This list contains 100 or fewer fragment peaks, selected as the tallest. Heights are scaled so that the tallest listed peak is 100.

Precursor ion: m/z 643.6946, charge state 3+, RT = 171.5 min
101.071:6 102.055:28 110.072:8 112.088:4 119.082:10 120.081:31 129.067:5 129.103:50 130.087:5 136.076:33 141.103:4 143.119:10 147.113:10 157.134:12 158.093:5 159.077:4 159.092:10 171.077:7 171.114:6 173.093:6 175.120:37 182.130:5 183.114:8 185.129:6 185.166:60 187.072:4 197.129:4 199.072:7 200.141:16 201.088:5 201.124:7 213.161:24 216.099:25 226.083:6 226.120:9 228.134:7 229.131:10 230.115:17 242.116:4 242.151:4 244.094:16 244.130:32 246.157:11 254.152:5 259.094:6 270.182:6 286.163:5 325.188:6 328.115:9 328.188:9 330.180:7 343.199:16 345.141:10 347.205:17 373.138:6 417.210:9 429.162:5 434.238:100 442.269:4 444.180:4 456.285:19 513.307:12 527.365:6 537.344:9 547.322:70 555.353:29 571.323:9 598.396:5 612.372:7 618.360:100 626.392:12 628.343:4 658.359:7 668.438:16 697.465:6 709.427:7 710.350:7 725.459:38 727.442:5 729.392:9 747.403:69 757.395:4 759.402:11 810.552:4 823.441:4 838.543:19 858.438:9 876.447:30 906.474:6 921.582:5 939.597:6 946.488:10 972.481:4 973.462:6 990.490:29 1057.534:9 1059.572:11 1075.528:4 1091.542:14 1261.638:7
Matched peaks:
| m/z | ion |
|---|---|
| 175.12 | y1 |
| 246.16 | y2 |
| 347.21 | y3 |
| 434.24 | y4 |
| 547.32 | y5 |
| 618.36 | y6 |
| 747.40 | y7 |
| 876.45 | y8 |
| 990.49 | y9 |
| 1091.54 | y10 |
| 1261.64 | y12 |
| 213.16 | b2 |
| 328.19 | b3 |
| 456.29 | b4 |
| 555.35 | b5 |
| 668.44 | b6 |
| 725.46 | b7 |
| 838.54 | b8 |
| 939.60 | b9 |
| 158.09 | y1-NH3 |
| 229.13 | y2-NH3 |
| 330.18 | y3-NH3 |
| 417.21 | y4-NH3 |
| 729.39 | y7-H2O |
| 858.44 | y8-H2O |
| 972.48 | y9-H2O |
| 973.46 | y9-NH3 |
| 537.34 | b5-H2O |
| 921.58 | b9-H2O |
| 185.17 | a2 |
| 697.47 | a7 |
| 810.55 | a8 |
| 143.12 | internal-IG-CO |
| 157.13 | internal-AI-CO |
| 171.11 | internal-IG |
| 173.09 | internal-TA |
| 183.11 | internal-IS-H2O |
| 185.13 | internal-AI |
| 201.09 | internal-EA |
| 201.12 | internal-IS |
| 216.10 | internal-TN |
| 226.08 | internal-NE-H2O |
| 244.09 | internal-NE |
| 244.13 | internal-DK |
| 259.09 | internal-EE |
| 270.18 | internal-VIG |
| 343.20 | internal-VDK |
| 345.14 | internal-TNE |
| 373.14 | internal-NEE |
| 442.27 | internal-VDKV |
| 102.06 | imm(E) |
| 112.09 | imm(R-NH3) |
Proposed sequence: LVDKVIGITNEEAISTAR [secure, 99%]
Mods: none
Theoretical neutral mass: 1928.0579 Da
Explained intensity: 70%
Bonds covered: 16 of 17
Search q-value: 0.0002

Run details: Sample conditions: organism: human gut metagenome; material: feces; clinical group: healthy. Digestion enzyme: trypsin. Mass spectrometer orbitrap, fragmentation HCD.